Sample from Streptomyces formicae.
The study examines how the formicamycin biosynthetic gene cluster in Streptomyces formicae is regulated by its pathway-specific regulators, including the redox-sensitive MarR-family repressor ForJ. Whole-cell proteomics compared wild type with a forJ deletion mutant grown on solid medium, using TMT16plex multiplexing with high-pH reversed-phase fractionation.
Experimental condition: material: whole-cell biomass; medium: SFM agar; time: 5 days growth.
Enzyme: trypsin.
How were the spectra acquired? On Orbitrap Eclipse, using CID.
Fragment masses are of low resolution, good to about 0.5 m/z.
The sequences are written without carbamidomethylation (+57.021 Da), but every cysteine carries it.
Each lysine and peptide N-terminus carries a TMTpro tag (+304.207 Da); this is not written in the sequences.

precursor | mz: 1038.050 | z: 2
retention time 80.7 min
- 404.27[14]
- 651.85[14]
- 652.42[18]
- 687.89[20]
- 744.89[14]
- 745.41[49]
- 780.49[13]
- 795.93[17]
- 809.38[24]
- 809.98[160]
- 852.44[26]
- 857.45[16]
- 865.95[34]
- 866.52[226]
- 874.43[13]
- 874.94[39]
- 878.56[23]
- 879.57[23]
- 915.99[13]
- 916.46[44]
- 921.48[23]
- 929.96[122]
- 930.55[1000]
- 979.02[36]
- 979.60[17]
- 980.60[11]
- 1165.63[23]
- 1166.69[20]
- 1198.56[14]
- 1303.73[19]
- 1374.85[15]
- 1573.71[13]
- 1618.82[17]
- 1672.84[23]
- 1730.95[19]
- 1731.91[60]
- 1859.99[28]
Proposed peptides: {"VVYLVTGEHADEIQPT": "high, 90%"}
Modifications: only the fixed ones
Chemical formula: C87[13C]7H148N20[15N]2O30
Calculated monoisotopic mass: 2074.0907 Da
Cleavages seen: 7 of 15
Organism: Streptomyces formicae
Measured neutral mass: 2074.085 Da
Cleavage: one end was not made by the enzyme
Residues whose order the peaks leave open: V2-V5, G7-E8, H9-E12, P15-T16
Interpreted peaks:
| m/z | ion |
|---|---|
| 404.27 | b1 |
| 878.56 | b5 |
| 979.60 | b6 |
| 1165.63 | b8 |
| 809.38 | b12++ |
| 1730.95 | b13 |
| 865.95 | b13++ |
| 929.96 | b14++ |
| 980.60 | b6 iso1 |
| 1166.69 | b8 iso1 |